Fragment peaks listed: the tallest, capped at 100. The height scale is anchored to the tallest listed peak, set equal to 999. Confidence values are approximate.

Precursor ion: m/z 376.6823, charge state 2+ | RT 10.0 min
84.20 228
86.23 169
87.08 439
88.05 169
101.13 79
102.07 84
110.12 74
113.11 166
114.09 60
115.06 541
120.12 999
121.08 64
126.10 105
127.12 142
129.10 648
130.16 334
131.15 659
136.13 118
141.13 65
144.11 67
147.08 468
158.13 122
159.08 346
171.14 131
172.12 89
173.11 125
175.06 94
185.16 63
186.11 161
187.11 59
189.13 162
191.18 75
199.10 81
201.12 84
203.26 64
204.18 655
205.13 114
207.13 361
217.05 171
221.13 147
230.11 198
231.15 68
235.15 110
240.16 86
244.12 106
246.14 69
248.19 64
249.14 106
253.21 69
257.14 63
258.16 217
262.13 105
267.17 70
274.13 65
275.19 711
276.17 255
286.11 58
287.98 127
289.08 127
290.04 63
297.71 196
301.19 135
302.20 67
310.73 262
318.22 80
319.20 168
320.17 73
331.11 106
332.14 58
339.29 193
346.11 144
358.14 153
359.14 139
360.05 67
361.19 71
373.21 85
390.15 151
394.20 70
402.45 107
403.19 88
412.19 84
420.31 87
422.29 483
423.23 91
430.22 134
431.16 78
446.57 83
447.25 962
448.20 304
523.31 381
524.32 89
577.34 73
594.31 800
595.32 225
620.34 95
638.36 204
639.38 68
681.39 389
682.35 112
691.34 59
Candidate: GGDTFAGK [99%]
Formula: C32H49N9O12
Calculated monoisotopic mass: 751.3501 Da
Mass error: -0.0 ppm
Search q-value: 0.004
Measured neutral mass: 751.350 Da
Residues the ladder does not order: none
Annotated peaks:
147.08  y1
204.18  y2
275.19  y3
422.29  y4
523.31  y5
638.36  y6
115.06  b2
230.11  b3
331.11  b4
129.10  y1-H2O
186.11  y2-H2O
257.14  y3-H2O
258.16  y3-NH3
620.34  y6-H2O
87.08  a2
120.12  immonium F
423.23  y4 isotope
524.32  y5 isotope
639.38  y6 isotope

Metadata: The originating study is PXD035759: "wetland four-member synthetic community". Recorded for this sample: organism: Ruminiclostridium cellulolyticum + Desulfovibrio vulgaris + Methanospirillum hungatei + Methanosaeta concilii; strain: H10 + Hildenborough + JF-1 + GP6; material: cells (quad-culture cell pellet); medium: modified VM medium with 10 g/L cellulose. Protein digestion was performed with trypsin. Data were collected with HCD fragmentation on LTQ Orbitrap Elite. Low-resolution MS/MS; allow 0.5 m/z on fragment masses.